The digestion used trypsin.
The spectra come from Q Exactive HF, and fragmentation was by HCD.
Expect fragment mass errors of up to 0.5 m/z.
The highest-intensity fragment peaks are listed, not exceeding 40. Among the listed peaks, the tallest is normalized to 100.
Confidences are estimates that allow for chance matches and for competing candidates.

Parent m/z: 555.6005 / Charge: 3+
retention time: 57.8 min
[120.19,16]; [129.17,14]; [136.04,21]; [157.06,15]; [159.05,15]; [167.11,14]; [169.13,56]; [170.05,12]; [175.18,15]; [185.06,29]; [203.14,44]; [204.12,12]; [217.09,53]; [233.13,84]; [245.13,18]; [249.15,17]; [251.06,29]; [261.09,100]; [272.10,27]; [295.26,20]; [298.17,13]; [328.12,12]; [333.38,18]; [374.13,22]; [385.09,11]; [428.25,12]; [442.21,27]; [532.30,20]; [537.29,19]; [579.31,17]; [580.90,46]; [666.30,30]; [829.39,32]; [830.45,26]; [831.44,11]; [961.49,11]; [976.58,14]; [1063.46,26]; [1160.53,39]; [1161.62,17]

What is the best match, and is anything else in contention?
IMEMPSFYSHGLPR (high)

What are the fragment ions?
- 175.18: y1
- 272.10: y2
- 385.09: y3
- 442.21: y4
- 579.31: y5
- 666.30: y6
- 829.39: y7
- 976.58: y8
- 1063.46: y9
- 532.30: y9^2+
- 1160.53: y10
- 580.90: y10^2+
- 245.13: b2
- 374.13: b3
- 157.06: y1-H2O
- 217.09: a2
- 136.04: imm Y
- 1161.62: y10 M+1

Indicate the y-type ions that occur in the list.
y1, y2, y3, y4, y5, y6, y7, y8, y9 and y10.

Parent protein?
Double-stranded RNA-specific adenosine deaminase (ADAR, P55265), residues 476 to 489.